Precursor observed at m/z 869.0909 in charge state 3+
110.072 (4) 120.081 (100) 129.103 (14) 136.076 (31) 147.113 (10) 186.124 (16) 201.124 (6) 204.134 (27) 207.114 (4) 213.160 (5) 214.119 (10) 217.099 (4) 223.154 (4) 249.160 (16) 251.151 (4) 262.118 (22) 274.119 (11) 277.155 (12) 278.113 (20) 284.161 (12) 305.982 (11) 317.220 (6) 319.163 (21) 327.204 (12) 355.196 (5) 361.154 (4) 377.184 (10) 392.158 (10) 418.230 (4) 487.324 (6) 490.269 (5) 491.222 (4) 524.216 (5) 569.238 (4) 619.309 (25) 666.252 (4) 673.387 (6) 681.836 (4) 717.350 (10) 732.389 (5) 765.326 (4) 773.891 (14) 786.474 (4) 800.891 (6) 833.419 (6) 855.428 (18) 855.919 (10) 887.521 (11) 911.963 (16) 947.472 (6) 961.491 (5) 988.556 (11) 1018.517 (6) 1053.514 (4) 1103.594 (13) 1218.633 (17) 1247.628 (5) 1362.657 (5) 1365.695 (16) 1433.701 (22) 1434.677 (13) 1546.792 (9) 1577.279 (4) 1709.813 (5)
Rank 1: GSFNYNVIYIADDK(+58.01)NTISNVDGK (confidence 0.35)
Precursor neutral mass: 2604.251 Da
Matched peaks: 120.081 [F immonium]; 129.103 [y_1-H2O]; 136.076 [Y immonium]; 147.113 [y_1]; 186.124 [y_2-H2O]; 204.134 [y_2]; 274.119 [b_3-H2O]; 319.163 [y_3]; 327.204 [int(NVI)]; 377.184 [int(YNV)]; 392.158 [int(NYN)]; 418.230 [y_4]; 490.269 [int(YNVI)]; 569.238 [b_5]; 619.309 [y_6]; 666.252 [b_6-NH3]; 732.389 [y_7]; 765.326 [b_7-NH3]; 855.919 [y_15^2]; 947.472 [y_9]; 1434.677 [y_13]

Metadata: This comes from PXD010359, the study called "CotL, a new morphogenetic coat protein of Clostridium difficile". This sample is of Clostridioides difficile 630 origin. Proteins were cut into peptides with trypsin. Spectra were acquired by HCD fragmentation; the instrument was Q Exactive HF.